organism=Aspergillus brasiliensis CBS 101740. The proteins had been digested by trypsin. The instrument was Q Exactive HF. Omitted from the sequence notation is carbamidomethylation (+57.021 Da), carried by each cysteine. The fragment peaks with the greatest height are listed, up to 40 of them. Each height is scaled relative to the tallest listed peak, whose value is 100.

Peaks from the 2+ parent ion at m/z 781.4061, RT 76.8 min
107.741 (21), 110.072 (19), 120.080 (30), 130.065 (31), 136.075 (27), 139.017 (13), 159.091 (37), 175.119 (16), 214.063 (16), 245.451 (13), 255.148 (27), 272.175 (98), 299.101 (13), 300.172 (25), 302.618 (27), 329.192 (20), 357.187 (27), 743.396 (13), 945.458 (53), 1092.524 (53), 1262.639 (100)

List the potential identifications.
WIGLFSDEQITPR, 99%

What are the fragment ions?
120.080  immonium F
159.091  immonium W
175.119  y1
255.148  y2-NH3
272.175  y2
300.172  b2
329.192  a3
357.187  b3
743.396  y6
945.458  y8
1092.524  y9
1262.639  y11

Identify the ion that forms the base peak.
The peak at m/z 1262.639 is y11: the last 11 residues (GLFSDEQITPR), charge 1+.

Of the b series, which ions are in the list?
b2 and b3.

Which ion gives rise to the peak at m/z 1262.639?
m/z 1262.639 is assigned as y11, that is, the last 11 residues (GLFSDEQITPR), charge 1+.

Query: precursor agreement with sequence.
Using the theoretical m/z of 781.4041, one obtains an error of +2.6 ppm.